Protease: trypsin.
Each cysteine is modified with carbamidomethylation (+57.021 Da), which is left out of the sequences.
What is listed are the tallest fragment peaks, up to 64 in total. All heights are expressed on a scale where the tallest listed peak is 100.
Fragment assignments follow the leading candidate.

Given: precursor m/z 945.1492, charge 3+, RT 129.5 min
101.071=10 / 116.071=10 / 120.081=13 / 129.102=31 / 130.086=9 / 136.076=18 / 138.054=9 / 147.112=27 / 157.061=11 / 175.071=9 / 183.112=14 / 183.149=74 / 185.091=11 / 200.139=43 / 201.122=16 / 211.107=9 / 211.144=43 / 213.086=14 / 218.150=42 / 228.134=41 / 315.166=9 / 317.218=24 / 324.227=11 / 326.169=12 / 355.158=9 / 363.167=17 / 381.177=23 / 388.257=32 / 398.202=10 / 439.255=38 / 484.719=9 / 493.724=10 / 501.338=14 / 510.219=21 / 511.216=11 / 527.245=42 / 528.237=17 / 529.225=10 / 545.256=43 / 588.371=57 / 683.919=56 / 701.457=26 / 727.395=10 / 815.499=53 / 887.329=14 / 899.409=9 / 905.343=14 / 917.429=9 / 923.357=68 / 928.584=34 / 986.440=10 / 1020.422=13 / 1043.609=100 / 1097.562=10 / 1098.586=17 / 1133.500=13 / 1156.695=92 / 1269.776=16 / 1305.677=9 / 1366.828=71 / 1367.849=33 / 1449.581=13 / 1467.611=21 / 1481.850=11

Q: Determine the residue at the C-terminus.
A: Lysine, K.

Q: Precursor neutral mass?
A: 2832.426 Da. Working: subtract the proton mass 1.00728 from the m/z, then multiply by 3.

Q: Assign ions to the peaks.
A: 147.112 (y1), 218.150 (y2), 317.218 (y3), 388.257 (y4), 501.338 (y5), 588.371 (y6), 701.457 (y7), 815.499 (y8), 928.584 (y9), 1043.609 (y10), 1156.695 (y11), 1269.776 (y12), 1366.828 (y13), 683.919 (y13^2), 1481.850 (y14), 228.134 (b2), 315.166 (b3), 545.256 (b5), 917.429 (b9), 1467.611 (b15), 129.102 (y1-H2O), 130.086 (y1-NH3), 201.122 (y2-NH3), 211.107 (b2-NH3), 398.202 (b4-H2O), 527.245 (b5-H2O), 899.409 (b9-H2O), 986.440 (b10-H2O), 101.071 (a1), 200.139 (a2), 157.061 (int(SS-H2O)), 175.071 (int(SS)), 183.149 (int(PI-CO)), 185.091 (int(PS)), 211.144 (int(PI)), 213.086 (int(DP)), 324.227 (int(PIL)), 326.169 (int(DPI)), 439.255 (int(DPIL))

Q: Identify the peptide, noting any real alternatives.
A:
#1 QVSTEPSSTSSSSSDPILDLNISLAVAK - confident

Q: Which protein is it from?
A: Na(+)/H(+) exchange regulatory cofactor NHE-RF1 (Nherf1, P70441), residues 301 to 328.

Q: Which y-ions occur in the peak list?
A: y1, y2, y3, y4, y5, y6, y7, y8, y9, y10, y11, y12, y13 and y14.